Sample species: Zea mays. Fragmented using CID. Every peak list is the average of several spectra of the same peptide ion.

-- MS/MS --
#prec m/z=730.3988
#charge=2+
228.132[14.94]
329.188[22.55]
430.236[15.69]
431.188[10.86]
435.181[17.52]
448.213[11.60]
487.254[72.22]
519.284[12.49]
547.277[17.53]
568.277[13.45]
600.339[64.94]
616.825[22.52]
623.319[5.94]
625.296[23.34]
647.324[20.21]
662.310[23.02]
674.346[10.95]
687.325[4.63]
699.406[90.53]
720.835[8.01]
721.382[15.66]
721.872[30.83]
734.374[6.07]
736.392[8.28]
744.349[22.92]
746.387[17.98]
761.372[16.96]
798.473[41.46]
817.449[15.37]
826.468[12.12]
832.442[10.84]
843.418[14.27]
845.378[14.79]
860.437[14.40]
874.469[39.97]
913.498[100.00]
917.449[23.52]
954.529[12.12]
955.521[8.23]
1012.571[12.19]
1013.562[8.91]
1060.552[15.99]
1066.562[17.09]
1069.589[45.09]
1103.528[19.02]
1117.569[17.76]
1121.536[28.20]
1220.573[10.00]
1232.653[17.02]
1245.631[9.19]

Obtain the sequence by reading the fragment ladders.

The precursor is at m/z 730.3988, its charge is 2+, and its neutral mass is 1458.783 Da.

From the C-terminus, the y series, with water plus one proton (19.018) as its origin:
y 329.188: +310.170 = a gap (residues unknown)
y 430.236: +101.048 = T
y 487.254: +57.018 = G
y 600.339: +113.085 = L/I
y 699.406: +99.067 = V
y 798.473: +99.067 = V
y 913.498: +115.025 = D
y 1012.571: +99.073 = V
y 1069.589: +57.018 = G
y 1232.653: +163.064 = Y
Step from the final y ion to the whole peptide (MH+): 227.14 = a mass that would fit A + R, or L/I + N, or Q + V

We read the b series from the N-terminus, starting from a proton (1.007):
b2 228.132: +227.125 = a mass that would fit A + R, or L/I + N, or Q + V
b4 448.213: +220.081 = a mass that would fit G + Y
b5 547.277: +99.064 = V
b6 662.310: +115.033 = D
b7 761.372: +99.062 = V
b8 860.437: +99.065 = V

What the steps support is (227.125 Da)YGVDVVLGT(310.170 Da); they leave the rest open. Any L could be I.

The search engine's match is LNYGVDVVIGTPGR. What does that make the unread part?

227.125: LN, 227.127 by calculation
310.170: PGR, 310.175 by calculation
Calculated mass 1458.783 Da; observed 1458.783 Da.

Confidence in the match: 99%
Peak labels: 228.132 (b2), 329.188 (y3), 430.236 (y4), 431.188 (b4-NH3), 435.181 (YGVD internal), 448.213 (b4), 487.254 (y5), 519.284 (a5), 547.277 (b5), 600.339 (y6), 616.825 (y12²⁺), 662.310 (b6), 699.406 (y7), 721.382 (parent-H2O²⁺), 721.872 (parent-NH3²⁺), 744.349 (b7-NH3), 761.372 (b7), 798.473 (y8), 832.442 (a8), 843.418 (b8-NH3), 860.437 (b8), 913.498 (y9), 955.521 (b9-H2O), 1012.571 (y10), 1013.562 (y10 isotope), 1069.589 (y11), 1232.653 (y12)